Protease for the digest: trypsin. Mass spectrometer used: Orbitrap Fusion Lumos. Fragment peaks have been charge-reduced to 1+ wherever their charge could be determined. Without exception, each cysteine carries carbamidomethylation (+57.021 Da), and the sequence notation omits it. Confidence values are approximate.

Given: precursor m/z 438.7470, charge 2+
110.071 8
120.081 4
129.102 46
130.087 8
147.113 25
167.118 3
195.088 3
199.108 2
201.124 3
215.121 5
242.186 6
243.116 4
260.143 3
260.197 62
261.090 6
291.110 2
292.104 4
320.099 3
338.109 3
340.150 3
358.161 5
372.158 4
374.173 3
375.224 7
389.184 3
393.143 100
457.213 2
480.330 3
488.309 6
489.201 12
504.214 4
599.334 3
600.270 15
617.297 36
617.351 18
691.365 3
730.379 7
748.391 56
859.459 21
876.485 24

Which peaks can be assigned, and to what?
147.113 = y1 +K | 260.197 = y2 +L | 375.224 = y3 +D | 488.309 = y4 +I | 617.351 = y5 +E | 748.391 = y6 +M | 260.143 = b2 +KM | 389.184 = b3 +E | 617.297 = b5 +ID | 730.379 = b6 +L | 129.102 = y1-H2O | 130.087 = y1-NH3 | 242.186 = y2-H2O | 599.334 = y5-H2O | 243.116 = b2-NH3 | 372.158 = b3-NH3 | 600.270 = b5-NH3 | 876.485 = parent | 261.090 = internal ME | 340.150 = internal EID-H2O | 358.161 = internal EID | 374.173 = internal MEI | 489.201 = internal MEID

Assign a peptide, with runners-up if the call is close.
#1 KMEIDLK, confident, 99%

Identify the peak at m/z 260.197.
The peak at m/z 260.197 is y2: the last 2 residues (LK), charge 1+.

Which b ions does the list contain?
b2, b3, b5 and b6.

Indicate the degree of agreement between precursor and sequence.
The theoretical value, m/z 438.7466, yields a relative error of +0.9 ppm.